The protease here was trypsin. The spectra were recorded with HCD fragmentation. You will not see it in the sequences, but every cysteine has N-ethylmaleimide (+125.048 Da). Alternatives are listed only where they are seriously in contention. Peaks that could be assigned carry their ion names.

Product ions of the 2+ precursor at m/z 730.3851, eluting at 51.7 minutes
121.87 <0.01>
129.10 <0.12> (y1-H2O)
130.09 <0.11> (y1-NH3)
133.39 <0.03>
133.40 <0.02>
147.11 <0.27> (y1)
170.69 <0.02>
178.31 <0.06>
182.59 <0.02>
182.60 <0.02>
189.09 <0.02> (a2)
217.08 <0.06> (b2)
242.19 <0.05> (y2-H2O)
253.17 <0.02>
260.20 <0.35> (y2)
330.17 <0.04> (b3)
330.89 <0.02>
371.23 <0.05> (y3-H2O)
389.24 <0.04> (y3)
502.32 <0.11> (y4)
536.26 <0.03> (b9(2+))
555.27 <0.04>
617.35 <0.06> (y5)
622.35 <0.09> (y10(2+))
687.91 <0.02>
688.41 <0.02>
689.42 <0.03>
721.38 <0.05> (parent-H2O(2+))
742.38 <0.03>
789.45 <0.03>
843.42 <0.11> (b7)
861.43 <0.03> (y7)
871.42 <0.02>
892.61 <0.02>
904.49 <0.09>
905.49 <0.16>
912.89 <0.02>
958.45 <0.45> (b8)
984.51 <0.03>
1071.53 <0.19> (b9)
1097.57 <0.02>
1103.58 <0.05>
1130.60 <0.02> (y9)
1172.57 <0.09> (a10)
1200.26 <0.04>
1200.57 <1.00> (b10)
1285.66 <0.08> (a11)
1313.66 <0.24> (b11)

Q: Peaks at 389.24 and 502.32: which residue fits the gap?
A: Here the gap is 113.08, a match for leucine or isoleucine (L/I) with its residue mass of 113.08.

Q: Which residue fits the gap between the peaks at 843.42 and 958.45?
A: Gap: 115.03 | Match: aspartate (D) | Residue mass: 115.03

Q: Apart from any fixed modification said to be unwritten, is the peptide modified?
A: No modifications to list.

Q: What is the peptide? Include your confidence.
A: SEILREDDLEIK
How sure: 99%